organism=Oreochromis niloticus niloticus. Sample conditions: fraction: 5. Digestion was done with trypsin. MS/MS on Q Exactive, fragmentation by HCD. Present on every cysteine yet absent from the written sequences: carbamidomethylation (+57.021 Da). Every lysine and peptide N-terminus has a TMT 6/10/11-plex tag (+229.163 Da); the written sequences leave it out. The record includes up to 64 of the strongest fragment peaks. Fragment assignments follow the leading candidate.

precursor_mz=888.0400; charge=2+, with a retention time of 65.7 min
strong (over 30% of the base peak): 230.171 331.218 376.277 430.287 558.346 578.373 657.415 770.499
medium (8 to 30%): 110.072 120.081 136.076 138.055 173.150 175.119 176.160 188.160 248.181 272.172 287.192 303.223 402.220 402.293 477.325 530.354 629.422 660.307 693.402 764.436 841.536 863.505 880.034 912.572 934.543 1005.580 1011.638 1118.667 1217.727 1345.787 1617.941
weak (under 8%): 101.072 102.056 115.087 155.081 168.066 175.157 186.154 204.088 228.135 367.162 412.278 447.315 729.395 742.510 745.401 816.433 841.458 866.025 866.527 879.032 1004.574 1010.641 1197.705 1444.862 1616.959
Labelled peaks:
230.17  cleaved tag
558.35  b3
578.37  y3
657.42  b4
376.28  y1
331.22  b1
770.50  b5
430.29  b2
1005.58  y8
1118.67  y9
934.54  y7
841.54  b6
912.57  b7
764.44  y5
863.51  y6
693.40  y4
477.33  y2
303.22  a1
629.42  a4
1217.73  y10
402.29  a2
1011.64  b8
1345.79  y11
530.35  a3
879.03  parent-H2O++
1197.71  b10
228.14  int VQ
412.28  b2-H2O
101.07  imm(Q)
1444.86  y12
Leading candidate: TVQVIAAVADTTK 0.99
Calculated monoisotopic mass: 1774.0606 Da | Precursor error: +2.7 ppm | Explained intensity: 73% | Bonds covered: 12 of 12 | Precursor neutral mass: 1774.065 Da | Order taken from the database: none